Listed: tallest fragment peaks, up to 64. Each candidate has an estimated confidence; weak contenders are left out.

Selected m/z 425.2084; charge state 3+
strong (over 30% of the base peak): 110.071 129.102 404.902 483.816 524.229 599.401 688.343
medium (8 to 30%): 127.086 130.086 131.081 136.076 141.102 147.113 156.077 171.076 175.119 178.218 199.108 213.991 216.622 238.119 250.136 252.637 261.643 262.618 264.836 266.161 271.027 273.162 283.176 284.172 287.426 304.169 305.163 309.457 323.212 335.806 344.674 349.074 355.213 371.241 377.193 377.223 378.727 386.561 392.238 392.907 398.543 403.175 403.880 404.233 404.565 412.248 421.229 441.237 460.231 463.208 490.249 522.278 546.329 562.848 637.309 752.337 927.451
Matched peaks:
y1 +K	147.11
y2 +H	284.17
y3 +H	421.23
y4 +T	522.28
y4^2	261.64
b3 +YRG	377.19
b4 +M[Oxidation]	524.23
b4^2	262.62
b5 +L	637.31
b6 +D	752.34
y1-18	129.10
y1-17	130.09
y2-18	266.16
y4-18^2	252.64
b4-64	460.23
b6-64	688.34
H immonium	110.07
Y immonium	136.08
Suggested sequence: YRGM[Oxidation]LDTHHK - very high, 99%
Chemical formula: C54H84N18O16S; Mass error: +0.0 ppm; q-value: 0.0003; Protein match: Eukaryotic translation initiation factor 5 (EIF5, P55010); Protein's organism: Homo sapiens

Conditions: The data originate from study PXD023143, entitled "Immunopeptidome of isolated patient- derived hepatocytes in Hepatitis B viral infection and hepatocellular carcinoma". The biological source of the sample is Homo sapiens. Was there a digestion step? No, the peptides were measured without protease treatment. Fragmentation by HCD; spectra measured on Orbitrap Fusion Lumos.